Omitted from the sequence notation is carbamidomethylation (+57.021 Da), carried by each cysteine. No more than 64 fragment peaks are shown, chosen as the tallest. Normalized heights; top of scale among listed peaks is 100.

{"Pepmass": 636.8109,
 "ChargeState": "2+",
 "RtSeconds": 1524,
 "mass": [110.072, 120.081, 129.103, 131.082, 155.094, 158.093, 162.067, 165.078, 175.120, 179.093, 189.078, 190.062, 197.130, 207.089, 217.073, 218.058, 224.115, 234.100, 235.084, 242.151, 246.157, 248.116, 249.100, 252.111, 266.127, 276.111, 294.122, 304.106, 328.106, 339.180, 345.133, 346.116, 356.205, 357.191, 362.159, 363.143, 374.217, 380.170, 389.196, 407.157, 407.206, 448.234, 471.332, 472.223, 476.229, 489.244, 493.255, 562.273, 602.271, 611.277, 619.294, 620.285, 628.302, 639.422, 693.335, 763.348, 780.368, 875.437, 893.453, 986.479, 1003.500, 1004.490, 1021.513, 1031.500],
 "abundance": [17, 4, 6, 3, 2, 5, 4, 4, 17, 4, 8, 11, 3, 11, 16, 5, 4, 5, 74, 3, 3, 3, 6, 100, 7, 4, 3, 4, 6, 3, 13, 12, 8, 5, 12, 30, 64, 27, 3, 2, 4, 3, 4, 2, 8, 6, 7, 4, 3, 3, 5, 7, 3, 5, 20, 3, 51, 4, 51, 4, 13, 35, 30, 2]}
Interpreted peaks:
175.120 → y1+ +R
246.157 → y2+ +A
374.217 → y3+ +Q
489.244 → y4+ +D
693.335 → y6+ +GF
780.368 → y7+ +S
893.453 → y8+ +L
1021.513 → y9+ +Q
252.111 → b2+ +NH
380.170 → b3+ +Q
493.255 → b4+ +L
158.093 → y1-NH3+
356.205 → y3-H2O+
357.191 → y3-NH3+
472.223 → y4-NH3+
763.348 → y7-NH3+
875.437 → y8-H2O+
1003.500 → y9-H2O+
1004.490 → y9-NH3+
234.100 → b2-H2O+
235.084 → b2-NH3+
362.159 → b3-H2O+
363.143 → b3-NH3+
476.229 → b4-NH3+
562.273 → b5-H2O+
619.294 → b6-H2O+
620.285 → b6-NH3+
224.115 → a2+
628.302 → p-NH3++
242.151 → internal-QL
266.127 → internal-HQ
407.157 → internal-SGFD
110.072 → imm. H
120.081 → imm. F
Potential peptides:
  NHQLSGFDQAR	secure, 99%
Calculated monoisotopic mass: 1271.6007 Da | Precursor mass error: +5.1 ppm | Cleavages seen: 8 of 10

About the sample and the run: Biological source: Homo sapiens. Acquired with HCD fragmentation.